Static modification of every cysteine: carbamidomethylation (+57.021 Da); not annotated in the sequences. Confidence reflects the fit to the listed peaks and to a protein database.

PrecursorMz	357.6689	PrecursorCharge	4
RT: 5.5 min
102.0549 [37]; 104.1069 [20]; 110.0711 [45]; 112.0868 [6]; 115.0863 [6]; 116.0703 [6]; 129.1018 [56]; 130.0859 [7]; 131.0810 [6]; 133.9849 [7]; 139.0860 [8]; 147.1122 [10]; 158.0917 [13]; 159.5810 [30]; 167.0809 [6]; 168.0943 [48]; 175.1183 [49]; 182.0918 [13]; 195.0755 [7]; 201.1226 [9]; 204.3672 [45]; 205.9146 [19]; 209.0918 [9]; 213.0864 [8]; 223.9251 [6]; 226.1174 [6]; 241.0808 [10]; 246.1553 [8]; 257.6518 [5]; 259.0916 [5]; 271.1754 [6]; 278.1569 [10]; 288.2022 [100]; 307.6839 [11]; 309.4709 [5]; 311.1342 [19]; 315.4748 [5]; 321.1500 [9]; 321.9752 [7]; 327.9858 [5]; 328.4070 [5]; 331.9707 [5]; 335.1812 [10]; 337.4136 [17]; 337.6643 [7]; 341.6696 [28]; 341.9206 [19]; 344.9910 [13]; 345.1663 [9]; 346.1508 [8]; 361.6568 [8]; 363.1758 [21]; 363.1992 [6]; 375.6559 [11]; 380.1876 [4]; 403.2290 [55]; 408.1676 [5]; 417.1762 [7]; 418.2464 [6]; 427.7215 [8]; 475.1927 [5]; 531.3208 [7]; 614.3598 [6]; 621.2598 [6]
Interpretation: KN[-17.0265]HEEEM[+15.9949]KDLR
Certainty: fair, 75%
Observed mass: 1426.646 Da
Identified fragments: 175.1183 [y1], 288.2022 [y2], 403.2290 [y3], 531.3208 [y4], 226.1174 [b2], 363.1758 [b3], 182.0918 [b3²⁺], 621.2598 [b5], 311.1342 [b5²⁺], 375.6559 [b6²⁺], 158.0917 [y1-NH3], 271.1754 [y2-NH3], 257.6518 [y4-NH3²⁺], 614.3598 [y5-CH4SO], 209.0918 [b2-NH3], 345.1663 [b3-H2O], 346.1508 [b3-NH3], 475.1927 [b4-NH3], 335.1812 [a3], 341.6696 [precursor-CH4SO⁴⁺], 241.0808 [internal EE-H2O], 259.0916 [internal EE], 102.0549 [imm E], 110.0711 [imm H], 112.0868 [imm R-NH3], 341.9206 [precursor-CH4SO⁴⁺ iso1]

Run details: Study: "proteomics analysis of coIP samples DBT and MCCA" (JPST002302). The sample was prepared from Mus musculus. Digestion enzyme: trypsin. Which instrument and fragmentation? Q Exactive and HCD.